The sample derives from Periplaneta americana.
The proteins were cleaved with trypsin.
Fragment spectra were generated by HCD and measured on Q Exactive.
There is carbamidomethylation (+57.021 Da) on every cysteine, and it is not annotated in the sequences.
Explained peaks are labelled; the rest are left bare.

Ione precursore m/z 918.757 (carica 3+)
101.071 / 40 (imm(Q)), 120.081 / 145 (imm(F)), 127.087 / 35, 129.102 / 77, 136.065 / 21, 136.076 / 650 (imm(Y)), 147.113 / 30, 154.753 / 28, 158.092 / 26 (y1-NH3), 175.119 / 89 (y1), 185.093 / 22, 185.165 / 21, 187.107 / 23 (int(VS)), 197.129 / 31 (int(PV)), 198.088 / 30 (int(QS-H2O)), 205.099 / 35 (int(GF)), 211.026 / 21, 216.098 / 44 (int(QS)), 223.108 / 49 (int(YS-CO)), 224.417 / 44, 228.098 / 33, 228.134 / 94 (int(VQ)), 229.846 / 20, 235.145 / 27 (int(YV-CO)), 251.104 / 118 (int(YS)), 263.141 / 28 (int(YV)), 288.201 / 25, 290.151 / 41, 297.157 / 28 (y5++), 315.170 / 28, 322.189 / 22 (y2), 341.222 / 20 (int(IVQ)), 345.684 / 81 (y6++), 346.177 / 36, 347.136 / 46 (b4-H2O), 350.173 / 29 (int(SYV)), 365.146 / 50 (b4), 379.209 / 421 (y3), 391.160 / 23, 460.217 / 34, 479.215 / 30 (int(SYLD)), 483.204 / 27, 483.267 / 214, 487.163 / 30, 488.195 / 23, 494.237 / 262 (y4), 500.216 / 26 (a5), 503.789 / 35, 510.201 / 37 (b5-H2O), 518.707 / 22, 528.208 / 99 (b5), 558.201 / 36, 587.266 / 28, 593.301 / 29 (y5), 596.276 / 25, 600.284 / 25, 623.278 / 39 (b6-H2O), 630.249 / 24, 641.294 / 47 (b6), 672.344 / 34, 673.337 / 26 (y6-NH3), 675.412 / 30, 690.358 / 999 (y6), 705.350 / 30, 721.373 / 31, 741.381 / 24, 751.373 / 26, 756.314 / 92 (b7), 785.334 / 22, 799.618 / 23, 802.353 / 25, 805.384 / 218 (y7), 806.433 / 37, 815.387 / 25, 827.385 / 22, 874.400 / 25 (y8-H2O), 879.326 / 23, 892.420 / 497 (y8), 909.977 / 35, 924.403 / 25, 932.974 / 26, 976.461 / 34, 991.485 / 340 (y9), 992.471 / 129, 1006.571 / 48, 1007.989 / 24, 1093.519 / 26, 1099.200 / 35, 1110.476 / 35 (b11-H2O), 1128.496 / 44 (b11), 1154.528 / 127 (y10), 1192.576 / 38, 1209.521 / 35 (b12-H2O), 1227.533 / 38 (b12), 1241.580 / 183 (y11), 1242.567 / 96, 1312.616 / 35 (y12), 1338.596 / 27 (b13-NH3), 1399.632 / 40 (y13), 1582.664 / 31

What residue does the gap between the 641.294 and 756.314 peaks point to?
With a residue mass of 115.027, aspartate (D) matches the gap of 115.020.

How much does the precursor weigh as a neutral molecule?
It comes to 2753.249 Da, via (m/z − 1.00728) × 3.

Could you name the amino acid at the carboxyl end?
Residue: arginine (R).

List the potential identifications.
1. GGYSYLDSN(deam)GIVQSASYVSDPVN(deam)GFR (confidence 95%)

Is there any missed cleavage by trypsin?
None.

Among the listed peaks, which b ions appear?
b4, b5, b6, b7, b11 and b12.

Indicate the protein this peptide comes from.
Uncharacterized protein (ANN_02446, A0ABQ8TZJ5), residues 107 to 132.

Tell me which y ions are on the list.
y1, y2, y3, y4, y5, y6, y7, y8, y9, y10, y11, y12 and y13.